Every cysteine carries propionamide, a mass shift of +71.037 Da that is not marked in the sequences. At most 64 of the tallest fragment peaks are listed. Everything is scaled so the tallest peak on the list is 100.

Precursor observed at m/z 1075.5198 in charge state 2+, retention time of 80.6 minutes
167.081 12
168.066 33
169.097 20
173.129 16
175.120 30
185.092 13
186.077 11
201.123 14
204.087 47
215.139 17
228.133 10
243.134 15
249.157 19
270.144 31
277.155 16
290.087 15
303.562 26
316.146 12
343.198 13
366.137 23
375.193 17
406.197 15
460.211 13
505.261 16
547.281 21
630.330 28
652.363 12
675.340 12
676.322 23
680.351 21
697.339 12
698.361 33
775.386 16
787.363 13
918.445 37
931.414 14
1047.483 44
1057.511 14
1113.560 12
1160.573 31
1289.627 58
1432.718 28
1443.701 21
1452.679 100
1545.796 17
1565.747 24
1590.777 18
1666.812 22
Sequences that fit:
* SLDPATLYELEELETAAER	probable, 90%
Modifications: none
Formula: C93H148N22O36
Calculated monoisotopic mass: 2149.0427 Da
Mass error: -8.2 ppm
Matched intensity: 59%
Bond coverage: 13 of 18
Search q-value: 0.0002
Protein's organism: Bos taurus
Observed mass: 2149.025 Da
Peptide ends: one end was not made by the enzyme
Residues whose order the peaks leave open: S1-L2, P4-A5, E12-L13, T15-A16, A17-E18
Interpreted peaks: 1452.679 -> y12; 1289.627 -> y11; 1047.483 -> y9; 918.445 -> y8; 698.361 -> b7; 1160.573 -> y10; 270.144 -> PAT internal; 175.120 -> y1; 1565.747 -> y13; 676.322 -> y6; 1666.812 -> y14; 547.281 -> y5; 680.351 -> b7-H2O; 169.097 -> PA internal; 249.157 -> LY-CO internal; 375.193 -> y3; 215.139 -> TL internal; 173.129 -> a2; 277.155 -> LY internal; 243.134 -> EL internal; 406.197 -> LYE internal; 201.123 -> b2; 316.146 -> b3

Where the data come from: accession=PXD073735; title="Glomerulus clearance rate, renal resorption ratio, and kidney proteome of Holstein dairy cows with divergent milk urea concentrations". Sample species: Bos taurus. Recorded for this sample: strain: German Holstein; material: kidney cortex and medulla; medium: total mixed ration, 15% crude protein. Proteins were subjected to digestion with trypsin. Tandem mass spectra were obtained on Q Exactive HF.